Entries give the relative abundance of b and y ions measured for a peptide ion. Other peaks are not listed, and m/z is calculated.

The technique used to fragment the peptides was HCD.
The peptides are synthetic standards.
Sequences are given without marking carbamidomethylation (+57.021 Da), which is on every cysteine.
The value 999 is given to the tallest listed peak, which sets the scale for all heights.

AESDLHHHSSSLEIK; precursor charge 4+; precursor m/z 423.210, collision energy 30
147.113, 898 (y1); 201.087, 444 (b2); 260.197, 999 (y2);
389.239, 101 (y3); 392.204, 50 (y10^3); 429.898, 131 (y11^3);
450.743, 192 (y8^2); 468.241, 40 (y12^3); 497.251, 414 (y13^3);
515.243, 40 (b14^3); 519.272, 353 (y9^2); 587.802, 293 (y10^2);
589.356, 172 (y5); 644.344, 101 (y11^2); 676.388, 242 (y6);
701.857, 182 (y12^2); 745.373, 131 (y13^2); 763.420, 333 (y7);
900.479, 222 (y8); 1037.537, 101 (y9)

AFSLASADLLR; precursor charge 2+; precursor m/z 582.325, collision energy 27
175.119, 40 (y1); 219.113, 330 (b2); 288.203, 30 (y2);
306.145, 270 (b3); 401.287, 70 (y3); 419.229, 50 (b4);
429.756, 20 (y8^2); 473.272, 30 (y9^2); 490.266, 50 (b5);
516.314, 90 (y4); 546.806, 20 (y10^2); 577.298, 10 (b6);
587.351, 180 (y5); 674.383, 759 (y6); 745.420, 999 (y7);
858.504, 230 (y8); 945.536, 709 (y9)

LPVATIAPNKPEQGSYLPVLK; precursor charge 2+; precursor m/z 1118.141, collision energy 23
260.197, 143 (y2); 310.213, 71 (b3); 456.318, 999 (y4);
482.297, 143 (b5); 569.402, 143 (y5); 595.381, 214 (b6);
666.419, 571 (b7); 785.435, 143 (y14^2); 820.954, 214 (y15^2);
833.944, 143 (b16^2); 877.496, 143 (y16^2); 890.486, 357 (b17^2);
928.020, 71 (y17^2); 939.012, 71 (b18^2); 963.538, 285 (y18^2);
988.546, 571 (b19^2); 1004.578, 71 (y9); 1005.609, 143 (b10);
1045.088, 500 (b20^2); 1061.599, 143 (y20^2); 1230.673, 285 (y11);
1231.704, 71 (b12); 1359.763, 71 (b13); 1569.864, 999 (y14);
1640.901, 428 (y15); 1666.880, 143 (b16); 1779.964, 856 (b17)

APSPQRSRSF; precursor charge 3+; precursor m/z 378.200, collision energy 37
166.086, 60 (y1); 169.097, 60 (b2); 253.118, 50 (y2);
326.680, 20 (y5^2); 390.709, 40 (y6^2); 409.219, 719 (y3);
439.236, 669 (y7^2); 482.752, 999 (y8^2); 496.251, 110 (y4);
531.278, 310 (y9^2); 652.353, 20 (y5); 877.464, 20 (y7);
964.496, 10 (y8)

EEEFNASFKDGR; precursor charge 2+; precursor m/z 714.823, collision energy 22
175.119, 20 (y1); 232.140, 999 (y2); 259.092, 100 (b2);
347.167, 170 (y3); 388.135, 190 (b3); 447.725, 50 (y8^2);
475.262, 120 (y4); 521.259, 240 (y9^2); 535.203, 40 (b4);
585.781, 480 (y10^2); 622.331, 110 (y5); 649.246, 40 (b5);
650.302, 220 (y11^2); 709.363, 390 (y6); 720.284, 120 (b6);
780.400, 240 (y7); 807.316, 30 (b7); 894.443, 320 (y8);
954.384, 20 (b8); 1041.511, 200 (y9); 1170.554, 90 (y10);
1197.506, 569 (b10)

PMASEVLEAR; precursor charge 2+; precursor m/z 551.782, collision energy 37
175.119, 190 (y1); 229.101, 470 (b2); 246.156, 430 (y2);
300.138, 160 (b3); 375.199, 70 (y3); 488.283, 140 (y4);
516.212, 40 (b5); 587.351, 250 (y5); 716.394, 130 (y6);
803.426, 440 (y7); 874.463, 999 (y8); 1005.503, 509 (y9)

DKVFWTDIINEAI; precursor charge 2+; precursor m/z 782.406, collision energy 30
132.102, 649 (y1); 203.139, 849 (y2); 244.129, 240 (b2);
343.198, 380 (b3); 490.266, 609 (b4); 616.819, 150 (b10^2);
676.345, 470 (b5); 681.340, 589 (b11^2); 777.393, 200 (b6);
892.420, 470 (b7); 1005.504, 999 (b8); 1118.588, 819 (b9);
1232.631, 460 (b10); 1361.674, 180 (b11)